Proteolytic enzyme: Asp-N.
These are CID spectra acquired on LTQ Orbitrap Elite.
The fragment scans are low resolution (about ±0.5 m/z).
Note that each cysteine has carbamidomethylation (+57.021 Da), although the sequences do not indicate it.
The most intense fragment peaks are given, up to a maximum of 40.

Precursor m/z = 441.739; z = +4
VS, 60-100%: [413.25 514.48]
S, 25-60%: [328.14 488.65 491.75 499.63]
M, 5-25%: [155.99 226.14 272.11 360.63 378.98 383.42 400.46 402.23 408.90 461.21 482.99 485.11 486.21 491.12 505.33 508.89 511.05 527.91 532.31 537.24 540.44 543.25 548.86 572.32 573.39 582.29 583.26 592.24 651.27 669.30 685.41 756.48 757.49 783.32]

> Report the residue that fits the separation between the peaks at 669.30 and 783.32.
With a residue mass of 114.04, asparagine (N) matches the gap of 114.02.

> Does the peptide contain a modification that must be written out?
No reportable modification.

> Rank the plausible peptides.
DRFYSNPKAIFRLH (99%)

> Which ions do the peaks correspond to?
mz,ion
155.99,y1
272.11,b2
328.14,y8 3+
360.63,b9 3+
491.75,y8 2+
499.63,b12 3+
540.44,b9 2+
572.32,y4
573.39,y4 M+1
582.29,b4
651.27,b5-H2O
669.30,b5
685.41,y5
756.48,y6
757.49,y6 M+1
783.32,b6